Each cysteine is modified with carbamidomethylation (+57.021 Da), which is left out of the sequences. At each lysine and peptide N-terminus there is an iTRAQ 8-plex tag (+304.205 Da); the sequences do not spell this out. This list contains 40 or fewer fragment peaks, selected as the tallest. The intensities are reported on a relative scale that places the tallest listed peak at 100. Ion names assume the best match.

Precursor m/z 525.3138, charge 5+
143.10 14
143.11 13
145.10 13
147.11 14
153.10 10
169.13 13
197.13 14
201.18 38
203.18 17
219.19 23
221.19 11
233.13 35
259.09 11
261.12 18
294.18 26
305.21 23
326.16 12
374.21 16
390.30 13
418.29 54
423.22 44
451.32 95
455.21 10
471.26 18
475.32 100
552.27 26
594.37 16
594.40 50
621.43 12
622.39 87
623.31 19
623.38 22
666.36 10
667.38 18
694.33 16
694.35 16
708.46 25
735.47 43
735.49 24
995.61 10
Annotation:
m/z 197.13: internal PV
m/z 233.13: internal PY-CO
m/z 259.09: internal EE
m/z 261.12: internal PY
m/z 294.18: internal PPV
m/z 374.21: internal LPY
m/z 390.30: a1
m/z 418.29: b1
m/z 423.22: internal PPVE
m/z 451.32: y1
m/z 455.21: internal PVEE
m/z 471.26: internal PYLP
m/z 475.32: b2
m/z 594.40: a3
m/z 621.43: y3
m/z 622.39: b3
m/z 667.38: internal PYLPPV
m/z 708.46: y4
m/z 735.47: b4
Candidates:
  LGFLPYLPPVEEAAISGLK (90%)
Modified residues: only the fixed ones
Chemical formula: C111[13C]14H200N26[15N]2O32
Calculated monoisotopic mass: 2621.5294 Da
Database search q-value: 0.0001
Precursor neutral mass: 2621.533 Da
Residues the ladder does not order: P5-I15, G17-L18

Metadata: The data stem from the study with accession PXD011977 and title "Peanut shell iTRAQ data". This sample is of Arachis hypogaea origin. Sample details: run type: fraction series; material: shell; extract: high-pH reversed-phase peptide fraction; itraq channels: mixed treatment conditions. Digestion was done with trypsin. Mass spectrometer: TripleTOF 5600.